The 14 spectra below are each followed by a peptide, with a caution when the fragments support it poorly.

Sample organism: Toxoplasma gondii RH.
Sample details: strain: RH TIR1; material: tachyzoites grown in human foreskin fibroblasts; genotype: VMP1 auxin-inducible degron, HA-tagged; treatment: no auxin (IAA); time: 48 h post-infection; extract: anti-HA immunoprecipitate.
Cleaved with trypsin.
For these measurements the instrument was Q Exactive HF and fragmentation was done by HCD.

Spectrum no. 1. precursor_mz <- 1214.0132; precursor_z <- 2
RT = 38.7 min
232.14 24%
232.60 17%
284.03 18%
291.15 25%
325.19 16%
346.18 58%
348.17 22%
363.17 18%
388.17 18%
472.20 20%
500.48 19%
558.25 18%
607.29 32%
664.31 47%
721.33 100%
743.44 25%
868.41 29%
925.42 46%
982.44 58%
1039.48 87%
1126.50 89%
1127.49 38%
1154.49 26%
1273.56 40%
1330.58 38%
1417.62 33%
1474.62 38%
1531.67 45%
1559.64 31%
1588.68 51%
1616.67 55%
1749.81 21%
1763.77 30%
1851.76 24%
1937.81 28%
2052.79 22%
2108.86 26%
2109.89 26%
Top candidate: GGGFGGGSS(fo)FGGGSGFSGGGFGGGGFGGGR
Probability: 40%
Not ruled out: GGGFGGGS(fo)SFGGGSGFSGGGFGGGGFGGGR (confidence 40%)
Localization is not certain.
Assignments for the leading candidate:
232.14: y2
346.18: y4
472.20: b7-H2O
607.29: y7
664.31: y8
721.33: y9
868.41: y10
925.42: y11
982.44: y12
1039.48: y13
1126.50: y14
1273.56: y15
1330.58: y16
1417.62: y17
1474.62: y18
1531.67: y19
1559.64: b20
1588.68: y20
1937.81: y23
2108.86: y26

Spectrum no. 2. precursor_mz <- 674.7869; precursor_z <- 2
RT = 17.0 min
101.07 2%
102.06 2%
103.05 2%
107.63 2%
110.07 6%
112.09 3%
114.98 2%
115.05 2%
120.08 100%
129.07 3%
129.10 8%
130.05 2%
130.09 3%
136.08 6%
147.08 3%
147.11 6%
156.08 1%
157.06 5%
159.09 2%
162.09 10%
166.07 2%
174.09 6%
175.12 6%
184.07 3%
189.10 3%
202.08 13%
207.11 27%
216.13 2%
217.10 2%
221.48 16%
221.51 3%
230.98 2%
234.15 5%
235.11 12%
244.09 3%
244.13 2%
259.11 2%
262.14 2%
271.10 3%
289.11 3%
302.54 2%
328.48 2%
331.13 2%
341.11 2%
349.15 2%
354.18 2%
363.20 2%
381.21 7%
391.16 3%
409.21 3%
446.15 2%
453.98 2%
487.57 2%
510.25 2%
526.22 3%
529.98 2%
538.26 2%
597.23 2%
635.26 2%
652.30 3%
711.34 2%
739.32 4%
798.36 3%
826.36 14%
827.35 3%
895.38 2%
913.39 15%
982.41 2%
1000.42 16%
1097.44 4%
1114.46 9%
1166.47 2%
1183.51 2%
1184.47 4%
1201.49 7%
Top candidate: FSNSSSSNEFS(fo)K
Probability: 40%
Not ruled out: FSNSSSS(fo)NEFSK (confidence 20%); FSNSSS(fo)SNEFSK (confidence 10%); FSNSS(fo)SSNEFSK (confidence 5%)
Localization is not certain.
Assignments for the leading candidate:
102.06: imm E
120.08: imm F
129.10: y1-H2O
130.09: y1-NH3
147.11: y1
174.09: int(SN-CO)
184.07: int(SN-H2O)
202.08: int(SN)
207.11: a2
217.10: b2-H2O
235.11: b2
244.09: int(NE)
244.13: y2-H2O
262.14: y2
271.10: int(SNS-H2O)
289.11: int(SNS)
349.15: b3
391.16: int(NEF)
409.21: y3
538.26: y4
635.26: y5-NH3
652.30: y5
739.32: y6
826.36: y7
895.38: y8-H2O
913.39: y8
982.41: y9-H2O
1000.42: y9
1097.44: y10-NH3
1114.46: y10
1183.51: y11-H2O
1184.47: b11-H2O
1201.49: y11

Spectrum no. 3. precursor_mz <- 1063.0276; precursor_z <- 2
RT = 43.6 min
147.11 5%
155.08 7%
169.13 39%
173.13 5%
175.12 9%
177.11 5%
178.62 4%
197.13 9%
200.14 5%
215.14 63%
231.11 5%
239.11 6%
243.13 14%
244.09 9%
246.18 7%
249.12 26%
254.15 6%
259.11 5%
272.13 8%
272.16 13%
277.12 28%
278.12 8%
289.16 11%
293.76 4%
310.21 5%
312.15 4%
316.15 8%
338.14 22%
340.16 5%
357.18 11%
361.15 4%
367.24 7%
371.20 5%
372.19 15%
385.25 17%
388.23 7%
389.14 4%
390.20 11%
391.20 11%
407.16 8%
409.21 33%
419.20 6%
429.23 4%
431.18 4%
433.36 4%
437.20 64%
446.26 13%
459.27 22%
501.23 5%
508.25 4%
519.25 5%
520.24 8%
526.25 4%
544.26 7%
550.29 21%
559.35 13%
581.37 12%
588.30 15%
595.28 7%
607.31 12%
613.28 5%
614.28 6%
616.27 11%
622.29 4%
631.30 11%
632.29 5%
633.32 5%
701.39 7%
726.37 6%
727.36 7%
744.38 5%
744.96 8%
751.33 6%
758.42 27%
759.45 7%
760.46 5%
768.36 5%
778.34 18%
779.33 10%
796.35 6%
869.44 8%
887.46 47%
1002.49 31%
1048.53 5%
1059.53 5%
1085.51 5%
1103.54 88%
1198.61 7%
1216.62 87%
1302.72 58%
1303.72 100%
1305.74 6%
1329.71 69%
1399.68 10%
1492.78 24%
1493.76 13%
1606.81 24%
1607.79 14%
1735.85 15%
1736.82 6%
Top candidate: none found

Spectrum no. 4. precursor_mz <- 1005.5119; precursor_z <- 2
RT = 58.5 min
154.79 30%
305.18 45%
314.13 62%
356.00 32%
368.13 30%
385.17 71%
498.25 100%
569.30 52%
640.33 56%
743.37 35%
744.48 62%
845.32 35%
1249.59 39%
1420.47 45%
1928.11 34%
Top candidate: (fo)-DVAALAAFLASDQAGYITGK
Probability: 40%
Assignments:
305.18: y3
314.13: b3
385.17: b4
498.25: b5
569.30: b6
640.33: b7

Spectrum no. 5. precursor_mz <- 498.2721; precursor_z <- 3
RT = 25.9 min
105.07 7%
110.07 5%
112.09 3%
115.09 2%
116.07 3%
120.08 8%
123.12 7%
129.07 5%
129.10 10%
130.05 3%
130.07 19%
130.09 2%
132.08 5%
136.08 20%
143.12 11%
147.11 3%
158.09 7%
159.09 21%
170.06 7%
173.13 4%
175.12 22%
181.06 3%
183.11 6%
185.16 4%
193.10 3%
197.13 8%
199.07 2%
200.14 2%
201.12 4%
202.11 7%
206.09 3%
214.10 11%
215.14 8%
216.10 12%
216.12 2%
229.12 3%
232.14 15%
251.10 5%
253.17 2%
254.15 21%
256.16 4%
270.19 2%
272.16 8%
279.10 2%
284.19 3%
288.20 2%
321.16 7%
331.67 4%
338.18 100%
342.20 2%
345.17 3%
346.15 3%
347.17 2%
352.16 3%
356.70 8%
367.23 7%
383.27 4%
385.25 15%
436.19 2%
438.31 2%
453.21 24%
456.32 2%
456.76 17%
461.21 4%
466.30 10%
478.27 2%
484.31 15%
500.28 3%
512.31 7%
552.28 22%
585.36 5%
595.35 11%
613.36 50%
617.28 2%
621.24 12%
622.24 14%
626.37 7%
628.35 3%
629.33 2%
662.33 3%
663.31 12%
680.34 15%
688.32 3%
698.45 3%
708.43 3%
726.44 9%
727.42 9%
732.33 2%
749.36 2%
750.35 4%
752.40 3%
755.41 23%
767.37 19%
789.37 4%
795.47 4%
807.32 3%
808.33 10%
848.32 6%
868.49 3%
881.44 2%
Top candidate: EK(me)IVEISQVDYR
Probability: 50%
Not ruled out: E(me)KIVEISQVDYR (confidence 40%)
Localization is not certain.
Assignments for the leading candidate:
112.09: imm R-NH3
136.08: imm Y
158.09: y1-NH3
173.13: int(IS-CO)
175.12: y1
183.11: int(IS-H2O)
201.12: int(IS)
216.10: int(SQ)
229.12: int(VE)
251.10: int(DY-CO)
254.15: b2-H2O
272.16: b2
279.10: int(DY)
321.16: y2-NH3
331.67: y5-H2O(2+)
338.18: y2
342.20: int(IVE)
367.23: b3-H2O
385.25: b3
436.19: y3-NH3
453.21: y3
456.32: a4
466.30: b4-H2O
484.31: b4
552.28: y4
585.36: a5
595.35: b5-H2O
613.36: b5
662.33: y5-H2O
663.31: y5-NH3
680.34: y5
698.45: a6
708.43: b6-H2O
726.44: b6
749.36: y6-H2O
750.35: y6-NH3
767.37: y6
795.47: b7-H2O

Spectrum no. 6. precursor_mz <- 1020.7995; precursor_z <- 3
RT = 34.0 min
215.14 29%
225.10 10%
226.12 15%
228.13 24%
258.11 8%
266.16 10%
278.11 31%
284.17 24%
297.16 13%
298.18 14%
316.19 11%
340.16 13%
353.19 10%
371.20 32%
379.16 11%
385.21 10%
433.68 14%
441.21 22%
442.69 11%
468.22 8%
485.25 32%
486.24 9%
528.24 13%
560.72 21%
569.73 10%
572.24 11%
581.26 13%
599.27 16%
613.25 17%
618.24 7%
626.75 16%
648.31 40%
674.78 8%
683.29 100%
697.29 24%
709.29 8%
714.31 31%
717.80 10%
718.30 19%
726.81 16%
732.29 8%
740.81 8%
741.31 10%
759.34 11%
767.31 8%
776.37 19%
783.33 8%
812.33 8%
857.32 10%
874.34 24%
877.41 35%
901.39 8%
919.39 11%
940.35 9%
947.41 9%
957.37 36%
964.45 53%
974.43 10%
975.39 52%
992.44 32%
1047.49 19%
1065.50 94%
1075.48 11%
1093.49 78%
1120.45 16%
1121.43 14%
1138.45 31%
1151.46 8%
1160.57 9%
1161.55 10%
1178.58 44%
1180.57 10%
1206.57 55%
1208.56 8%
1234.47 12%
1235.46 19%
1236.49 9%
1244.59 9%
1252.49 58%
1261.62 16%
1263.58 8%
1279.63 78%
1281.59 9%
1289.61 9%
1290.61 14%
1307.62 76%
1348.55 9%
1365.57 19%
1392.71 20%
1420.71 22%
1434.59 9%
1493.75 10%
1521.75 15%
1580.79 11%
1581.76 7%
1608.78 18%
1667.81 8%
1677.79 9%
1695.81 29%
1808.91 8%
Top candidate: PTQNSADC(cam)TYNLSST(fo)LTLTSTQYNSHK
Probability: 45%
Not ruled out: TPQNSADC(cam)TYNLSSTLTLTS(fo)TQYNSHK (confidence 10%); TPQNSADC(cam)TYNLSSTLT(fo)LTSTQYNSHK (confidence 10%)
Assignments for the leading candidate:
215.14: int(LT)
225.10: int(SH)
228.13: int(NL)
266.16: y2-H2O
278.11: int(YN)
284.17: y2
298.18: int(TLT-H2O)
316.19: int(TLT)
353.19: y3-H2O
371.20: y3
379.16: int(TYN)
441.21: b4
468.22: y4-NH3
485.25: y4
528.24: b5
581.26: b6-H2O
599.27: b6
648.31: y5
697.29: b7-NH3
714.31: b7
759.34: y6-NH3
776.37: y6
857.32: b8-NH3
874.34: b8
877.41: y7
957.37: b9-H2O
964.45: y8
975.39: b9
1047.49: y9-H2O
1065.50: y9
1120.45: b10-H2O
1121.43: b10-NH3
1138.45: b10
1160.57: y10-H2O
1161.55: y10-NH3
1178.58: y10
1234.47: b11-H2O
1235.46: b11-NH3
1252.49: b11
1261.62: y11-H2O
1279.63: y11
1348.55: b12-NH3
1365.57: b12
1392.71: y12
1434.59: b13-H2O
1521.75: y13
1608.78: y14
1695.81: y15
1808.91: y16

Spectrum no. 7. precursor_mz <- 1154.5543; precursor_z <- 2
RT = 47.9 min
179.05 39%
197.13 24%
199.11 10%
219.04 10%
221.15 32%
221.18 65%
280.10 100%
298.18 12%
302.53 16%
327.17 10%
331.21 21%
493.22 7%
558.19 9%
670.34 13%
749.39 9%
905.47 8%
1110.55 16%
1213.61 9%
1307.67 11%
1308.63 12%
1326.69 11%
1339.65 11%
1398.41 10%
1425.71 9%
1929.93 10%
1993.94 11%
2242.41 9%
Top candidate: LTTPTYGDLNHLVSAAMSGVTC(cam)
Probability: 90%
Assignments:
179.05: y1
197.13: b2-H2O
199.11: int(TP)
280.10: y2
298.18: b3-H2O
1213.61: b11
1308.63: b12-H2O
1326.69: b12
1425.71: b13
1929.93: b19

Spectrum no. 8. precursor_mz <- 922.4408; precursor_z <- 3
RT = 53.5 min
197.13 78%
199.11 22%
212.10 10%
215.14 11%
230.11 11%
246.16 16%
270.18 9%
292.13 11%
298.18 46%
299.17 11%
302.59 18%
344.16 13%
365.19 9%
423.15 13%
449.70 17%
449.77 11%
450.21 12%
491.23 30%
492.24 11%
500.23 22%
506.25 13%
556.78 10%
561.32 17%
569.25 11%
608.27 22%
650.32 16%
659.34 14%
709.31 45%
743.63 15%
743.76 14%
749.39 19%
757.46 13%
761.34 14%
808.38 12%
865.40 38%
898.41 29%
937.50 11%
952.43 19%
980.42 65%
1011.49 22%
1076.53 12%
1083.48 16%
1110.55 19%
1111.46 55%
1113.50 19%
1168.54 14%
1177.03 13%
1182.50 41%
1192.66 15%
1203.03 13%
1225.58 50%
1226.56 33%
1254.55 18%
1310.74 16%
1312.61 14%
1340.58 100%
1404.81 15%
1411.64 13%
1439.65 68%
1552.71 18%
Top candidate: LTTPTYGDLNHLVSAAMS(fo)GVTC(cam)C(cam)LR
Probability: 90%
Assignments:
197.13: b2-H2O
199.11: int(TP)
212.10: int(SAA-H2O)
215.14: b2
230.11: int(SAA)
298.18: b3-H2O
365.19: int(LNH)
608.27: y4
659.34: b6-H2O
709.31: y5
808.38: y6
865.40: y7
980.42: y8
1076.53: b10
1111.46: y9
1168.54: y21-NH3(2+)
1177.03: y21(2+)
1182.50: y10
1225.58: y22(2+)
1340.58: y12
1439.65: y13
1552.71: y14

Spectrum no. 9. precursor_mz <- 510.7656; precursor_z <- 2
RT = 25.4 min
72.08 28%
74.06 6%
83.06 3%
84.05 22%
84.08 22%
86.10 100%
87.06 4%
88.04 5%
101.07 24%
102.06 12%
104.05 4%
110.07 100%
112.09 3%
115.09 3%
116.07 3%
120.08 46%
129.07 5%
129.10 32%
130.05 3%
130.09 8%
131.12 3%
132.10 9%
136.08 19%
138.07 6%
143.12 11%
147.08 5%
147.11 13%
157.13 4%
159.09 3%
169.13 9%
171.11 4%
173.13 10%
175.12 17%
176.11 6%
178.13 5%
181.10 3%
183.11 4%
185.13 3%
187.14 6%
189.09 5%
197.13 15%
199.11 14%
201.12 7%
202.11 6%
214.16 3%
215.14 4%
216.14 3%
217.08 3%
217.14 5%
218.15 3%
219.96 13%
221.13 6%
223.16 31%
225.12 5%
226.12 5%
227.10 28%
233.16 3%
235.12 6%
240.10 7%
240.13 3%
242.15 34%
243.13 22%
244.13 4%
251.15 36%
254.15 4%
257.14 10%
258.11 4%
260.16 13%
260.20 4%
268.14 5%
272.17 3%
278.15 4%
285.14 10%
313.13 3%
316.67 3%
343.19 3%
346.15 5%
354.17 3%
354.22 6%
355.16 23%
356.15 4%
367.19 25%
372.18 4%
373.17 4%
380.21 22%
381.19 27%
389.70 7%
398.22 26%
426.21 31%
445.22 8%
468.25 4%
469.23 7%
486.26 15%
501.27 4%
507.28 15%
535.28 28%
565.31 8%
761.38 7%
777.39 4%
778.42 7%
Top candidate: HLFHPEQL
Probability: 98%
Assignments:
84.05: imm E-H2O
86.10: imm L/I
101.07: imm Q
102.06: imm E
110.07: imm H
120.08: imm F
132.10: y1
199.11: int(PE-CO)
223.16: a2
227.10: int(PE)
235.12: int(HP)
240.10: int(EQ-H2O)
242.15: y2-H2O
243.13: y2-NH3
251.15: b2
257.14: int(FH-CO)
258.11: int(EQ)
260.16: y2
268.14: b4(2+)
285.14: int(FH)
316.67: b5(2+)
355.16: int(PEQ)
372.18: y3-NH3
380.21: b3-H2O
381.19: b6(2+)
398.22: b3
445.22: b7(2+)
468.25: y4-H2O
469.23: y4-NH3
486.26: y4
507.28: a4
535.28: b4
761.38: b6

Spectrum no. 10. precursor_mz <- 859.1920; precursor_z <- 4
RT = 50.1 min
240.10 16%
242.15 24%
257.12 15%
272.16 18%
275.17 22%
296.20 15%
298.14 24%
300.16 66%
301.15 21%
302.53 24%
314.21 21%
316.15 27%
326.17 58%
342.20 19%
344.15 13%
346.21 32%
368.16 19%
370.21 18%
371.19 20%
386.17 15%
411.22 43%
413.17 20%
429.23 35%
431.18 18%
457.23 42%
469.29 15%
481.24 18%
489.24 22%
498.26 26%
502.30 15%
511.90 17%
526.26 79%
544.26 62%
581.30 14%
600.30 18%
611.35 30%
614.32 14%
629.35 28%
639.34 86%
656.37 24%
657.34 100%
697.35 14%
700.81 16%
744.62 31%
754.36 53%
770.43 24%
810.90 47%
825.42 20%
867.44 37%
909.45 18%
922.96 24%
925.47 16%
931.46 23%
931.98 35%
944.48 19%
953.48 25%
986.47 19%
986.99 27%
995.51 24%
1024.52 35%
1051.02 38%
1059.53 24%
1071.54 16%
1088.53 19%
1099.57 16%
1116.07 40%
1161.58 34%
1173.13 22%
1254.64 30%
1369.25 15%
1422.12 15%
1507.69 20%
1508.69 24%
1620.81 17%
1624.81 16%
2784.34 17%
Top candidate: GEIAQTPVEYLLQQQLISMQHAQGEHGVAGAK isolated at M+2
Probability: 99%
Assignments:
257.12: int(AQG)
272.16: a3
275.17: y3
296.20: int(LIS-H2O)
300.16: b3
301.15: int(AQT)
314.21: int(LIS)
326.17: int(PVE)
346.21: y4
370.21: int(LQQ)
371.19: b4
386.17: int(AQGE)
481.24: b5-H2O
502.30: y6
581.30: y12(2+)
600.30: b6
697.35: b7
754.36: y15(2+)
810.90: y16(2+)
825.42: y9
867.44: y17(2+)
922.96: y18-NH3(2+)
925.47: b9
931.46: y18(2+)
953.48: y10
986.99: y19-NH3(2+)
995.51: y19(2+)
1024.52: y11
1051.02: y20-NH3(2+)
1059.53: y20(2+)
1088.53: b10
1116.07: y21(2+)
1161.58: y12
1507.69: y15
1508.69: y15 isotope
1620.81: y16

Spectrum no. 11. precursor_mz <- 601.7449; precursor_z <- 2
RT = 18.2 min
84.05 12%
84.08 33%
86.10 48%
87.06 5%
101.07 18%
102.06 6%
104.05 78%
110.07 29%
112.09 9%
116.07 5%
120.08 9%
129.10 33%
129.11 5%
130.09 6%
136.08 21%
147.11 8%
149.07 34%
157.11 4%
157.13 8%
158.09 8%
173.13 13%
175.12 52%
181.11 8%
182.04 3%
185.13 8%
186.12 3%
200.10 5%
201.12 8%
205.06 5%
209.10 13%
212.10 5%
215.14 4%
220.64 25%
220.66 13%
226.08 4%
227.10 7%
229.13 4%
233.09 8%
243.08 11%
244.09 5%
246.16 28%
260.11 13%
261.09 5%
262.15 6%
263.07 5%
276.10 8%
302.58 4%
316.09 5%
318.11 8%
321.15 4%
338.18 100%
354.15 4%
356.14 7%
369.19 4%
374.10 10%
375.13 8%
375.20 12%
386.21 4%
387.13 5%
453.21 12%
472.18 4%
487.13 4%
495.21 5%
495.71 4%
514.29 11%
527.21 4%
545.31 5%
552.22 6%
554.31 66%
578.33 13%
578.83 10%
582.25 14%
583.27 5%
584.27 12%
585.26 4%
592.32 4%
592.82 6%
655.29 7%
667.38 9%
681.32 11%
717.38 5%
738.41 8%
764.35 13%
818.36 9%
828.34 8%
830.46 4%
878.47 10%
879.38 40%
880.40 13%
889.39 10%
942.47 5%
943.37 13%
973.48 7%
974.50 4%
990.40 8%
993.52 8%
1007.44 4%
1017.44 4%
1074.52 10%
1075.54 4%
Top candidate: MQDM(ox)VEDYR
Probability: 99%
Assignments:
84.05: imm E-H2O
101.07: imm Q
102.06: imm E
104.05: imm M
112.09: imm R-NH3
129.11: imm R
136.08: imm Y
157.11: y1-H2O
158.09: y1-NH3
175.12: y1
243.08: b2-NH3
260.11: b2
321.15: y2-NH3
338.18: y2
375.13: b3
453.21: y3
527.21: y8-H2O(2+)
582.25: y4
681.32: y5
764.35: y6-CH4SO
828.34: y6
879.38: y7-CH4SO
943.37: y7
1007.44: y8-CH4SO

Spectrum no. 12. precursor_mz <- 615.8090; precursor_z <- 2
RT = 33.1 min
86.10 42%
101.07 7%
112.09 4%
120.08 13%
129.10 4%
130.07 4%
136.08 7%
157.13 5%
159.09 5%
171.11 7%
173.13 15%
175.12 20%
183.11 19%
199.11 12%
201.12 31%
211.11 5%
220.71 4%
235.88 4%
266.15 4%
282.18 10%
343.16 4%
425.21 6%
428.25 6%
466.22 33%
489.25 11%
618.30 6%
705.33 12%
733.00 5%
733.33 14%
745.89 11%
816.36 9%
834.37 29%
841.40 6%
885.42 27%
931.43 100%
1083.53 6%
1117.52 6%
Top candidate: LSVPTS(fo)EWQR
Probability: 60%
Not ruled out: LSVPT(fo)SEWQR (confidence 30%)
Localization is not certain.
Assignments for the leading candidate:
86.10: imm L/I
101.07: imm Q
112.09: imm R-NH3
159.09: imm W
171.11: int(PT-CO)
173.13: a2
175.12: y1
183.11: b2-H2O
199.11: int(PT)
201.12: b2
282.18: b3-H2O
466.22: y7(2+)
489.25: y3
618.30: y4
733.33: y5
816.36: y6-H2O
834.37: y6
931.43: y7
1117.52: y9

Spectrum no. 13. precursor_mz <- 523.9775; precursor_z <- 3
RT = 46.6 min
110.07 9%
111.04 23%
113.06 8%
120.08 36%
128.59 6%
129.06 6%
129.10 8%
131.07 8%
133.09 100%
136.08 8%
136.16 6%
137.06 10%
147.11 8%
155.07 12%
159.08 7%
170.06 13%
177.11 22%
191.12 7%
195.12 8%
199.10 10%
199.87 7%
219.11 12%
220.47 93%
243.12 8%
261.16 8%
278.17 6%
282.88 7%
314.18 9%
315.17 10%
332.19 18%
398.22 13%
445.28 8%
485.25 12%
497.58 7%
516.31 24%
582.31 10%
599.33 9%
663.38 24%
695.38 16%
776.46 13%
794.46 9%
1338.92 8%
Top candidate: IFHSPLVIFALQGK
Probability: 99%
Assignments:
110.07: imm H
120.08: imm F
129.10: y1-H2O
147.11: y1
261.16: b2
314.18: y3-H2O
315.17: y3-NH3
332.19: y3
398.22: b3
445.28: y4
485.25: b4
516.31: y5
582.31: b5
663.38: y6
695.38: b6
776.46: y7
794.46: b7

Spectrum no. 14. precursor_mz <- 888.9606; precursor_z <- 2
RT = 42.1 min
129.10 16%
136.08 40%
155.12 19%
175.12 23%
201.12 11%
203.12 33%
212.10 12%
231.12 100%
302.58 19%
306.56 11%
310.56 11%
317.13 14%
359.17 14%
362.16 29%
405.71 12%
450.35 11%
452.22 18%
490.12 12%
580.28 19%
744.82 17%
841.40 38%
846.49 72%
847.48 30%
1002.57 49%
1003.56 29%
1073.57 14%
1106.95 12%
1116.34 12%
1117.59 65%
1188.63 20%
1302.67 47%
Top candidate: VMMINAN(deam)GVPIALYNR
Probability: 98%
Assignments:
136.08: imm Y
175.12: y1
203.12: a2
231.12: b2
359.17: int(MIN)
362.16: b3
452.22: y3
846.49: y7
1002.57: y9
1117.59: y10
1188.63: y11
1302.67: y12